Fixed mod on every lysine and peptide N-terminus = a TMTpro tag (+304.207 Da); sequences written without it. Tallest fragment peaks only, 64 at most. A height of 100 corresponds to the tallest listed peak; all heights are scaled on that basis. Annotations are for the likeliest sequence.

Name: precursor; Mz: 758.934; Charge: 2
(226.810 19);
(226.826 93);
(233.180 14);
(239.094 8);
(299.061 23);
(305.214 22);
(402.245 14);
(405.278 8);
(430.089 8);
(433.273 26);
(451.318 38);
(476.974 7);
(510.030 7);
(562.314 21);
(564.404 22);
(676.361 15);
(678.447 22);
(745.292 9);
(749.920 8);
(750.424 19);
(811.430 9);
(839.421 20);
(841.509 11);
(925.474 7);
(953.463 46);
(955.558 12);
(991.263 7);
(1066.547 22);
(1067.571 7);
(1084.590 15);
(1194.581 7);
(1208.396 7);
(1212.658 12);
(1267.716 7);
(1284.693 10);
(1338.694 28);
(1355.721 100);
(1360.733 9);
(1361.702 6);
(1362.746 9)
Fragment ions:
451.32	y1
564.40	y2
678.45	y3
841.51	y4
955.56	y5
1084.59	y6
433.27	b1
562.31	b2
676.36	b3
839.42	b4
953.46	b5
1066.55	b6
1067.57	y6-NH3
405.28	a1
811.43	a4
925.47	a5
750.42	precursor-NH3++
305.21	tag ion
Putative peptide: QENYNIK [confident, 99%]
Mods: only the fixed ones
Elemental formula: C55[13C]14H111N13[15N]4O20
Share of listed intensity explained: 45%
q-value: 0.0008

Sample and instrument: Proteolysis: trypsin. Source instrument: Orbitrap Fusion Lumos.